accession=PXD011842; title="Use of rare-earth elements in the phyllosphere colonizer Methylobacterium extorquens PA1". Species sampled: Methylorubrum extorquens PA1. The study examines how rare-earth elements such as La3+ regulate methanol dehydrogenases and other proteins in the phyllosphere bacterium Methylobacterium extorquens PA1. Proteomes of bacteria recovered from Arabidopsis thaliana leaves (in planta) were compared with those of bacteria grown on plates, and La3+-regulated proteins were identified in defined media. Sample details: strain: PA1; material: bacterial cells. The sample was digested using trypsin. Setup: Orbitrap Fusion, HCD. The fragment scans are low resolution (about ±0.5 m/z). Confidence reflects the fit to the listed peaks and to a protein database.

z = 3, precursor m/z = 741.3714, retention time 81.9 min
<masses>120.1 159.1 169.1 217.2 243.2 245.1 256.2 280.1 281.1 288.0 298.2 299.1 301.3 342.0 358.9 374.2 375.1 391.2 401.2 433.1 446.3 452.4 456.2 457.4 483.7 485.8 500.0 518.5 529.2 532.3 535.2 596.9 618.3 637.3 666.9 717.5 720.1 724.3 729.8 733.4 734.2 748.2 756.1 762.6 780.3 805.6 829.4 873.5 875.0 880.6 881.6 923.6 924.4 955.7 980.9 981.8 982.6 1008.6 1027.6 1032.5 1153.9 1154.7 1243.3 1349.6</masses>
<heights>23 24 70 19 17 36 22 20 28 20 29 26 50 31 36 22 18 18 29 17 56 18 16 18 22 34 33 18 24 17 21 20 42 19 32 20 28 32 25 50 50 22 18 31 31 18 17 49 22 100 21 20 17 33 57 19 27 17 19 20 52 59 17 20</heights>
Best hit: LMMGVVGGQPVTATFDGDASLR (confidence 99%)
Modified residues: none
Precursor mass error: +2.4 ppm
Backbone bonds with an ion: 10 of 21
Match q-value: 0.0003
Protein match: 3-phosphoshikimate 1-carboxyvinyltransferase (aroA, B7KZL6)
Residues: 106-127
Species: Methylorubrum extorquens
Precursor neutral mass: 2221.092 Da
Order taken from the database: L1-M2, M3-G4, V6-Q9, P10-V11, T12-T14, A19-R22
Ion assignments: 446.3 [y4]; 281.1 [y5^2+ +D]; 618.3 [y6 +G]; 733.4 [y7 +D]; 880.6 [y8 +F]; 1349.6 [y13]; 245.1 [b2 +LM]; 433.1 [b4 +MG]; 532.3 [b5 +V]; 873.5 [b9]; 535.2 [b11^2+ +PV]; 717.5 [a8]; 217.2 [a2 or b4^2+]; 120.1 [Imm-F]; 881.6 [y8 isotope]